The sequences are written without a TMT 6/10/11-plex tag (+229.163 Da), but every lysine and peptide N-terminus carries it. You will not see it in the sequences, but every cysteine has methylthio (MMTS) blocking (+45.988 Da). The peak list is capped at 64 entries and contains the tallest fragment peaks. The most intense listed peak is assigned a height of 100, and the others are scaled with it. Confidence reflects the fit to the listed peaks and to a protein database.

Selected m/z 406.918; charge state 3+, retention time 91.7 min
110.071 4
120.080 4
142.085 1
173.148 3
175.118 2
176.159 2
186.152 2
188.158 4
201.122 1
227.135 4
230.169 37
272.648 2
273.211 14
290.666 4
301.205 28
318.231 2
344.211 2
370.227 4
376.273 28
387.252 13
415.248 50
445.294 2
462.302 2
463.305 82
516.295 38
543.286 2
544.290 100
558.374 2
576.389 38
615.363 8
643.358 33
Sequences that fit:
1. ANEVISK (confidence 0.99)
Modifications: only the fixed ones
Elemental formula: C48[13C]8H97N11[15N]2O16
Calculated monoisotopic mass: 1217.7385 Da
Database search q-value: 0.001
Neutral mass: 1217.732 Da
Explained peaks:
* 201.122 = internal IS
* 230.169 = whole tag
* 273.211 = a1
* 301.205 = b1
* 376.273 = y1
* 387.252 = a2
* 415.248 = b2
* 445.294 = y2-H2O
* 463.305 = y2
* 516.295 = a3
* 544.290 = b3
* 558.374 = y3-H2O
* 576.389 = y3
* 615.363 = a4
* 643.358 = b4

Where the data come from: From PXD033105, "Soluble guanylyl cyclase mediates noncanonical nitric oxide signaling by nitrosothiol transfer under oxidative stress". The study's record names Mus musculus and Rattus norvegicus. Proteins digested with trypsin, TMT 10-plex labelled, pooled, high-pH RP fractionated; biotinylated (formerly S-nitrosated) peptides enriched by avidin affinity; nano-LC C18 on Orbitrap, data-dependent CID MS/MS. The digestion used trypsin. The experiment used Q Exactive HF as its mass spectrometer.